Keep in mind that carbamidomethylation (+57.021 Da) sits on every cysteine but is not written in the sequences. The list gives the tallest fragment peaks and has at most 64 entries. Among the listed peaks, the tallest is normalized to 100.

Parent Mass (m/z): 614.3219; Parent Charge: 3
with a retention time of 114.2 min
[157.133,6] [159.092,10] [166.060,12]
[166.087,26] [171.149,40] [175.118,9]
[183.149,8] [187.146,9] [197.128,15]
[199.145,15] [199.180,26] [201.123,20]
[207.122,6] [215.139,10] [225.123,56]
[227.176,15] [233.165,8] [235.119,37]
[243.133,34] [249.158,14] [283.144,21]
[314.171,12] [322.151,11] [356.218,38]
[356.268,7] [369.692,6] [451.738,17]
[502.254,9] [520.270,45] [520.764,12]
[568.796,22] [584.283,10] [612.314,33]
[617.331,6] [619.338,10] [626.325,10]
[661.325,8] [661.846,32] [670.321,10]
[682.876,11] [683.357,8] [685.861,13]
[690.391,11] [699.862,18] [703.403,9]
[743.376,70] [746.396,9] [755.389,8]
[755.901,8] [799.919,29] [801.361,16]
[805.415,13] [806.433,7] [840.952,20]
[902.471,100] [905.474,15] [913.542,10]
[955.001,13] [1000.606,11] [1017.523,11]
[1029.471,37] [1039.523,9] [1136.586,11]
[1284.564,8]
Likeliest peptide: [Acetyl]-SILYVSPHPDAFPSLR
Match confidence: 0.99
Modifications: acetylation on the N-terminus
Formula: C86H129N21O24
Precursor mass error: -4.4 ppm
Explained intensity: 56%
Bond coverage: 10 of 15
Residues whose order the peaks leave open: S1-I2, A11-L15
Ions assigned:
| m/z | ion |
|---|---|
| 175.12 | y1 |
| 690.39 | y6 |
| 805.42 | y7 |
| 902.47 | y8 |
| 451.74 | y8^2+ |
| 1039.52 | y9 |
| 520.27 | y9^2+ |
| 1136.59 | y10 |
| 568.80 | y10^2+ |
| 612.31 | y11^2+ |
| 661.85 | y12^2+ |
| 743.38 | y13^2+ |
| 799.92 | y14^2+ |
| 243.13 | b2 |
| 356.22 | b3 |
| 225.12 | b2-H2O |
| 215.14 | a2 |
| 199.18 | IL-CO internal |
| 201.12 | SL internal |
| 207.12 | PH-CO internal |
| 227.18 | IL internal |
| 235.12 | PH internal |
| 322.15 | SPH internal |

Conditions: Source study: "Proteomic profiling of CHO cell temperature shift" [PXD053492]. Biological source: Cricetulus griseus. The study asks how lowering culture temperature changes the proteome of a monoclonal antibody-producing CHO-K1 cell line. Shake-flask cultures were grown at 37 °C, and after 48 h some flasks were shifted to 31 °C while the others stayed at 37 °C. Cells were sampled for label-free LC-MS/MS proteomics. Sample details: strain: CHO-K1 (monoclonal antibody producing); material: cells; medium: SFM-II; treatment: temperature shift to 31 °C. The digesting enzyme was trypsin. Instrument: Orbitrap Eclipse; fragmentation: HCD.